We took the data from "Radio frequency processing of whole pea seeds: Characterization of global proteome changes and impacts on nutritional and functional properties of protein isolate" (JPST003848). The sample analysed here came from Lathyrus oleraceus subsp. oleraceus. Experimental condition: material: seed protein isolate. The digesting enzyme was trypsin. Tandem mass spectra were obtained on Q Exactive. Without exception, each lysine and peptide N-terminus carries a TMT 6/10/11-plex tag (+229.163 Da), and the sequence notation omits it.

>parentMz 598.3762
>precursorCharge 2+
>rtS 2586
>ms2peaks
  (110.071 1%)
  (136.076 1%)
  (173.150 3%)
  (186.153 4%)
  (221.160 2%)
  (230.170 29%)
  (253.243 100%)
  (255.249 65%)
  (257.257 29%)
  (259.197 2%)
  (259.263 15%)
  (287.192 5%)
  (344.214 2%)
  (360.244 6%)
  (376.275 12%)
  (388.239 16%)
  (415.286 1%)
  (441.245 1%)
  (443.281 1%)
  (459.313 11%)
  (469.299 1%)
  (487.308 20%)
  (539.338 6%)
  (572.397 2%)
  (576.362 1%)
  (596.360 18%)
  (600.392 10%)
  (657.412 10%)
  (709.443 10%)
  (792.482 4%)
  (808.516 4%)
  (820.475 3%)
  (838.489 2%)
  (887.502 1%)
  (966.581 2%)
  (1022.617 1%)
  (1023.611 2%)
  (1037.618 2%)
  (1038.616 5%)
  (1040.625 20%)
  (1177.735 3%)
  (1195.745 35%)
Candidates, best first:
* GTVLGYK (confident)
Theoretical neutral mass: 1194.7378 Da
Precursor error: +0.0 ppm
Matched intensity: 44%
Bond coverage: 6 of 6
From protein: 60S ribosomal protein L35a-1 (KIW84_021188, A0A9D4Y9F1)
Residues: 16-22
Taxon: Pisum sativum
Order not shown by the fragments: none
Peaks accounted for:
136.076: Imm-Y
230.170: whole tag
259.197: a1
287.192: b1
360.244: a2
376.275: y1
388.239: b2
459.313: a3
469.299: b3-H2O
487.308: b3
539.338: y2
572.397: a4
596.360: y3
600.392: b4
657.412: b5
709.443: y4
792.482: a6
808.516: y5
820.475: b6
1195.745: precursor